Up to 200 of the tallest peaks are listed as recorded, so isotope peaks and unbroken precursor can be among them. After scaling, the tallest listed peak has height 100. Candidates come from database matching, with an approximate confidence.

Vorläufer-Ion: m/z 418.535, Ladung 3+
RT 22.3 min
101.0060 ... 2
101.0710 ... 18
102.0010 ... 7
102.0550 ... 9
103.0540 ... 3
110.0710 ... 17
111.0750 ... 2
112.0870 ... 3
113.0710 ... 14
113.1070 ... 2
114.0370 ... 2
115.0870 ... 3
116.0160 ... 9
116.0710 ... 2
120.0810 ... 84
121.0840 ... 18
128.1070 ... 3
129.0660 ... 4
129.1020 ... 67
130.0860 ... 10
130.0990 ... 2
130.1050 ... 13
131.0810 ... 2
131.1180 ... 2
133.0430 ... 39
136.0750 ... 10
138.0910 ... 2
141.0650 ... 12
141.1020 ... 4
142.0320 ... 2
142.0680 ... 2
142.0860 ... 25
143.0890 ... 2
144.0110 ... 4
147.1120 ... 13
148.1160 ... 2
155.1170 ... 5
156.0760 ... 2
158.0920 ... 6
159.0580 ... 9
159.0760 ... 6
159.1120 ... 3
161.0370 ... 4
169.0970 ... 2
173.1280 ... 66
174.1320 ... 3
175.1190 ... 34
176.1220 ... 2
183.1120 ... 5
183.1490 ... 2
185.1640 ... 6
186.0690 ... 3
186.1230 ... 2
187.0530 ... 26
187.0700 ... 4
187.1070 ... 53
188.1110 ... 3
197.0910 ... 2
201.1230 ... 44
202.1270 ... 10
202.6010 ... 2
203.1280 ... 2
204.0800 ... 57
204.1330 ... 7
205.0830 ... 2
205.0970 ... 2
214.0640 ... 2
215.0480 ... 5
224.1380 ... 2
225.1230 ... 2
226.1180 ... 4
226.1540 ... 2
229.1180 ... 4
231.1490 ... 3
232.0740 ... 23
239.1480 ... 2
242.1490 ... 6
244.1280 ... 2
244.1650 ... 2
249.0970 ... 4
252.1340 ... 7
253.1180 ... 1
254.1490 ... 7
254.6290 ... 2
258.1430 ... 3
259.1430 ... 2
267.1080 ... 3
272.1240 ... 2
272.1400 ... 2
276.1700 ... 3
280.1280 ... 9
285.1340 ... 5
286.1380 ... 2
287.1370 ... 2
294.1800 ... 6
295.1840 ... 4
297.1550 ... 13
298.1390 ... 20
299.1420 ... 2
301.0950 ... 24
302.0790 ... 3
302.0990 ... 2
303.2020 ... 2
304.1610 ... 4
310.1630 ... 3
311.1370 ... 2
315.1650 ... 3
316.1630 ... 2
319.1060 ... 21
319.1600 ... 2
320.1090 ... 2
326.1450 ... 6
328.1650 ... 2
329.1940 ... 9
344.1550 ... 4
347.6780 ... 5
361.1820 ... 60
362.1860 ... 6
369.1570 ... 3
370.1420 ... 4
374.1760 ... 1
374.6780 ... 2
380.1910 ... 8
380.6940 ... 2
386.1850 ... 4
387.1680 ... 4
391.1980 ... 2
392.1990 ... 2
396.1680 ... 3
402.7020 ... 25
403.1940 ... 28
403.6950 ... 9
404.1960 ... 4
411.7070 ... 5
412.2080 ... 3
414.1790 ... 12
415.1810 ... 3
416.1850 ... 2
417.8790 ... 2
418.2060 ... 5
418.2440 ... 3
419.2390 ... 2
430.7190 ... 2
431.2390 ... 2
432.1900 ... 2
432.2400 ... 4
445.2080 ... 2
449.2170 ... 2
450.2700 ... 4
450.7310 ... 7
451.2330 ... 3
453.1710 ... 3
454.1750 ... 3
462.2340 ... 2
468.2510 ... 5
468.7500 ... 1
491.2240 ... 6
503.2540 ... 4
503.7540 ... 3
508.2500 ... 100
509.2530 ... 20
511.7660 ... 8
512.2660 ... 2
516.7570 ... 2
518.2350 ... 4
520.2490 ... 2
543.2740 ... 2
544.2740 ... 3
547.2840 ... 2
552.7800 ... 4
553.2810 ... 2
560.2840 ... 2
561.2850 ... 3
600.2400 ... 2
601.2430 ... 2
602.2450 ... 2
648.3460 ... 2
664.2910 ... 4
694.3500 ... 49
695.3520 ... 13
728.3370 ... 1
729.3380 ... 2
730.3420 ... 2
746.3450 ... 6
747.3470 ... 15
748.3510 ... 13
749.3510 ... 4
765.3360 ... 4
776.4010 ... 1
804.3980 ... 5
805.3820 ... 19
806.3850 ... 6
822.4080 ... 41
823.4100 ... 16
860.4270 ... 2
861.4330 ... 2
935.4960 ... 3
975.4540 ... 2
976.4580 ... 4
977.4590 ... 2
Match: C(cam)ASLQK(cm)FGER
Assignment confidence: 0.35
Not ruled out: C(cam)ASIQK(cm)FGER [0.35]
These differ only by I and L, which have the same mass.
Peak annotations (top candidate):
101.0710 Q immonium
102.0550 E immonium
112.0870 R-NH3 immonium
120.0810 F immonium
121.0840 F immonium iso1
131.0810 AS-CO internal
133.0430 a_1
141.0650 AS-H2O internal
142.0680 AS-H2O internal iso1
158.0920 y_1-NH3
159.0760 AS internal
173.1280 SL-CO internal
174.1320 SL-CO internal iso1
175.1190 y_1
176.1220 y_1 iso1
183.1120 SL-H2O internal
187.0700 GE internal
201.1230 SL internal
202.1270 SL internal iso1
203.1280 SL internal iso2
204.0800 a_2
205.0830 a_2 iso1
205.0970 FG internal
214.0640 b_2-H2O
232.0740 b_2
242.1490 LQ internal
254.6290 y_4^2
287.1370 y_2-NH3
301.0950 b_3-H2O
302.0990 b_3-H2O iso1
304.1610 y_2
315.1650 QK(cm) internal
319.1060 b_3
320.1090 b_3 iso1
344.1550 y_3-NH3
347.6780 y_5^2
361.1820 y_3
362.1860 y_3 iso1
391.1980 K(cm)FG internal
402.7020 y_6-H2O^2
403.1940 y_6-NH3^2
403.6950 y_6-NH3^2 iso1
404.1960 a_4
411.7070 y_6^2
412.2080 y_6^2 iso1
414.1790 b_4-H2O
415.1810 b_4-H2O iso1
432.1900 b_4
462.2340 QK(cm)F internal
468.2510 y_7^2
468.7500 y_7^2 iso1
491.2240 y_4-NH3
503.2540 y_8-NH3^2
503.7540 y_8-NH3^2 iso1
508.2500 y_4
509.2530 y_4 iso1
511.7660 y_8^2
512.2660 y_8^2 iso1
547.2840 y_9^2
694.3500 y_5
695.3520 y_5 iso1
728.3370 b_6-H2O
746.3450 b_6
804.3980 y_6-H2O
805.3820 y_6-NH3
806.3850 y_6-NH3 iso1
822.4080 y_6
823.4100 y_6 iso1
935.4960 y_7

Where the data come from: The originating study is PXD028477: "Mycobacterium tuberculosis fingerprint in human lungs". Organisms in this study: Homo sapiens and Mycobacterium tuberculosis H37Rv. Conditions of this sample: material: exhaled breath condensate; extract: total protein, trypsin digest. Proteolysis was carried out with trypsin. What were the spectra measured on? Q Exactive HF-X.